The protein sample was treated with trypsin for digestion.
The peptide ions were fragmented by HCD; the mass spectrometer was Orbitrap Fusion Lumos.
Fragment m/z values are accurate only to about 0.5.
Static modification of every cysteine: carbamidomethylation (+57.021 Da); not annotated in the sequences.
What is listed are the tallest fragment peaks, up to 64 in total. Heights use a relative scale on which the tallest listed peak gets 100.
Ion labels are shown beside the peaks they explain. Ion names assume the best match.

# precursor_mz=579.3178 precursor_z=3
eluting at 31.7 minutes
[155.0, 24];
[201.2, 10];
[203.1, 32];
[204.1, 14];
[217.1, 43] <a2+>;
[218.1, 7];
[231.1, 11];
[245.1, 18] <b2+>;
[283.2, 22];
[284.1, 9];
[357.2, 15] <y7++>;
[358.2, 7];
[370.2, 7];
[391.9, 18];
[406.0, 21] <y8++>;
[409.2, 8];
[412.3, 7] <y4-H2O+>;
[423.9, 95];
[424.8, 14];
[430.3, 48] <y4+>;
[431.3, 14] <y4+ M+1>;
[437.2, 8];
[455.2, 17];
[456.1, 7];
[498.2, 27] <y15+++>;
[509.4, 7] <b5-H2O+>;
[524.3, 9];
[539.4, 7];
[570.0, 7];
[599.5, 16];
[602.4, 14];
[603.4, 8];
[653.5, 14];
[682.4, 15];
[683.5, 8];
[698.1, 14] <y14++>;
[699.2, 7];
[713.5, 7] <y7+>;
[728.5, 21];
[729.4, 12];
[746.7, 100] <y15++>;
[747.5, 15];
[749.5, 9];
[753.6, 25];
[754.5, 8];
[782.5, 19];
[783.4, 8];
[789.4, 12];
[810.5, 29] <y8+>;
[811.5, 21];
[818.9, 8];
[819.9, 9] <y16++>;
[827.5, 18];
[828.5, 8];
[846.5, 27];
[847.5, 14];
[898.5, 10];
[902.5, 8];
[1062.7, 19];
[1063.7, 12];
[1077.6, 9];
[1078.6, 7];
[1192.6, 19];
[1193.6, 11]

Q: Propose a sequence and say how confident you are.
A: PFPGQGDVKPGLIPEGK
Confidence in the match: 90%
Not ruled out: MIADLHPMKRLGTPR, probability 5%

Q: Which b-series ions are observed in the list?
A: b2.

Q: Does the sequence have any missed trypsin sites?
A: The peptide contains none.

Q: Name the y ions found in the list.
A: y4, y7, y8, y14, y15 and y16.

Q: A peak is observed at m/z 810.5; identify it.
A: What appears at m/z 810.5 is y8+, namely the last 8 residues (PGLIPEGK), charge 1+.